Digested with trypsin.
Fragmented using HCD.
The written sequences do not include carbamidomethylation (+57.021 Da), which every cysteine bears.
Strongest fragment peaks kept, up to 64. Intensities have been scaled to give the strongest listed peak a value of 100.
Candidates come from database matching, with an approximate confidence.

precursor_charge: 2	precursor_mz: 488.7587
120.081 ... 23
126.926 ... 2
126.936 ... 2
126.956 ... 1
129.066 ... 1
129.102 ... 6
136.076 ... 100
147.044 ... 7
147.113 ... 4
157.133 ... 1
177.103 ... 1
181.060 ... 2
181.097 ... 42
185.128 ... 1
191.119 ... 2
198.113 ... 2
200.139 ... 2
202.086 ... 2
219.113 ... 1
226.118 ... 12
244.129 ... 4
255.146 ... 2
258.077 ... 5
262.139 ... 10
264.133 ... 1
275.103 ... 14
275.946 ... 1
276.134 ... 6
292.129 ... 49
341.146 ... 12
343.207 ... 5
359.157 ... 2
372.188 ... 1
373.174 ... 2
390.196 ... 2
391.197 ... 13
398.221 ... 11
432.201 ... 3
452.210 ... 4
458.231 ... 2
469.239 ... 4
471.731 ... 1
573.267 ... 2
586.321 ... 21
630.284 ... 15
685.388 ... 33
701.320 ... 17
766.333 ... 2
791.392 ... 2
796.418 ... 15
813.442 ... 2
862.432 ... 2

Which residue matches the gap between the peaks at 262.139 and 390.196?
Measured gap 128.057 versus residue mass 128.059: a match to glutamine (Q).

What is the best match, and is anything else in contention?
* YQVVPQDK (prob. 99%)

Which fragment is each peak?
129.102 is y1-H2O, 136.076 is imm Y, 147.113 is y1, 226.118 is internal PQ, 244.129 is y4 2+, 262.139 is y2, 264.133 is a2, 275.103 is b2-NH3, 292.129 is b2, 341.146 is internal PQD, 372.188 is y3-H2O, 373.174 is y3-NH3, 390.196 is y3, 391.197 is b3, 398.221 is y7-H2O 2+, 469.239 is y4-H2O, 586.321 is y5, 685.388 is y6, 796.418 is y7-NH3, 813.442 is y7

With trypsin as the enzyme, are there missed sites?
None.

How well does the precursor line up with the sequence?
Calculation gives m/z 488.7585, hence an error of +0.3 ppm.